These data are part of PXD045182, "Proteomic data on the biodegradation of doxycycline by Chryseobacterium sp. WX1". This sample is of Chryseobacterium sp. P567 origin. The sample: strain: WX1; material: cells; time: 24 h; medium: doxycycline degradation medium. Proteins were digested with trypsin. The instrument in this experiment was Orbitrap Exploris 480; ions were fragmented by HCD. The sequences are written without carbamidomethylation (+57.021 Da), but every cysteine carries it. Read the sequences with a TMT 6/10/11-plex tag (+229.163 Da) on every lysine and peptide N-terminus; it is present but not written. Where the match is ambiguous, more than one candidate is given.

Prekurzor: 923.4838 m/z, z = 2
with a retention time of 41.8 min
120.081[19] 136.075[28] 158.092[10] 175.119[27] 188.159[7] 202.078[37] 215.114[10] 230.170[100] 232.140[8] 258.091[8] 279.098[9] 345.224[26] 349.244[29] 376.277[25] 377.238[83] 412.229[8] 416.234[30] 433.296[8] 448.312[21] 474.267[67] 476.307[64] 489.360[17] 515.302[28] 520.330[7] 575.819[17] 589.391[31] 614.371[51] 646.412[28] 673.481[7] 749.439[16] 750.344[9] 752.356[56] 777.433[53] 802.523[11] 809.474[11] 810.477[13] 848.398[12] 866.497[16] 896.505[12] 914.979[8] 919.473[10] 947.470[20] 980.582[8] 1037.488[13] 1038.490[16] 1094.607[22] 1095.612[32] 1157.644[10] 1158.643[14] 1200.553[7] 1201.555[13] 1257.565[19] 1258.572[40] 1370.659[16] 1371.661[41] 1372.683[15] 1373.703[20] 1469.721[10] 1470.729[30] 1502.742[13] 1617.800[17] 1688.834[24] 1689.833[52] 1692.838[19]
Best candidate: FVLGYGLDYDELGR - 99%
Modifications: only the fixed ones
Chemical formula: C83[13C]4H129N18[15N]O25
Theoretical neutral mass: 1844.9512 Da
Explained intensity: 49%
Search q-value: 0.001
Observed mass: 1844.953 Da
Order not shown by the fragments: L7-D8, Y9-D10
Peak assignments:
- 120.081: imm. F
- 136.075: imm. Y
- 158.092: y1-NH3
- 175.119: y1
- 215.114: y2-NH3
- 230.170: tag ion
- 232.140: y2
- 279.098: int(DY)
- 345.224: y3
- 349.244: a1
- 377.238: b1
- 448.312: a2
- 474.267: y4
- 476.307: b2
- 589.391: b3
- 646.412: b4
- 752.356: y6
- 809.474: b5
- 866.497: b6
- 1037.488: y9
- 1038.490: y9+i
- 1094.607: b8
- 1200.553: y10
- 1257.565: y11
- 1370.659: y12
- 1469.721: y13